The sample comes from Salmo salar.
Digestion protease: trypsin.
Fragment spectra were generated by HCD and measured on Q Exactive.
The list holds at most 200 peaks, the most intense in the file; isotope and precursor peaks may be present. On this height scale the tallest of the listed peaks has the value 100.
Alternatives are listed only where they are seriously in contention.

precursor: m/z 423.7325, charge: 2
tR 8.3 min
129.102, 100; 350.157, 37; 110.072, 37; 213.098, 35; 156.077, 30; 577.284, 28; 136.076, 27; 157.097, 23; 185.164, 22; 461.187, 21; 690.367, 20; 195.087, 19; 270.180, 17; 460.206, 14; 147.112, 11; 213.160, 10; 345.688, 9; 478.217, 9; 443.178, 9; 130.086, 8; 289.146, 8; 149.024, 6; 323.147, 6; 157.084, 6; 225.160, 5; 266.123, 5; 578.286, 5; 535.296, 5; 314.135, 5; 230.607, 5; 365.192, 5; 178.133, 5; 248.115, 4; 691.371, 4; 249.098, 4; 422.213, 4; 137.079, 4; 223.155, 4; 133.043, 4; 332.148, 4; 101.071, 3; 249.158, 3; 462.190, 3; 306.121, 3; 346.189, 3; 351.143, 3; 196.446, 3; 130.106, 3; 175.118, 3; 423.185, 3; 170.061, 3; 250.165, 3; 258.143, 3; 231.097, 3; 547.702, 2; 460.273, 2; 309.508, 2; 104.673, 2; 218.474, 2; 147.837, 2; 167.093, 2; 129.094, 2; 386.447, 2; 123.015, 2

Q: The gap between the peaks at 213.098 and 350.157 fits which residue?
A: With a residue mass of 137.059, histidine (H) matches the gap of 137.059.

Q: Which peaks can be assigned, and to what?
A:
| m/z | ion |
|---|---|
| 101.071 | imm(Q) |
| 110.072 | imm(H) |
| 129.102 | a2 |
| 130.106 | a2 13C |
| 156.077 | y1 |
| 157.097 | b2 |
| 185.164 | internal-VI-CO |
| 195.087 | y2-H2O |
| 213.098 | y2 |
| 213.160 | internal-VI |
| 231.097 | y4-NH3++ |
| 266.123 | internal-QH |
| 270.180 | b3 |
| 289.146 | y5++ |
| 323.147 | internal-QHG |
| 332.148 | y3-H2O |
| 345.688 | y6++ |
| 346.189 | y6++ 13C |
| 350.157 | y3 |
| 365.192 | internal-VQH |
| 422.213 | internal-VQHG |
| 460.206 | y4-H2O |
| 461.187 | y4-NH3 |
| 462.190 | y4-NH3 13C |
| 478.217 | y4 |
| 577.284 | y5 |
| 578.286 | y5 13C |
| 690.367 | y6 |
| 691.371 | y6 13C |

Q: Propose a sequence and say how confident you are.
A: GVIVQHGH, secure

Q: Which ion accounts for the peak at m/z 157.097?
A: m/z 157.097 is b2: the first 2 residues (GV), charge 1+.

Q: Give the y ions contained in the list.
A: y1, y2, y3, y4, y5 and y6.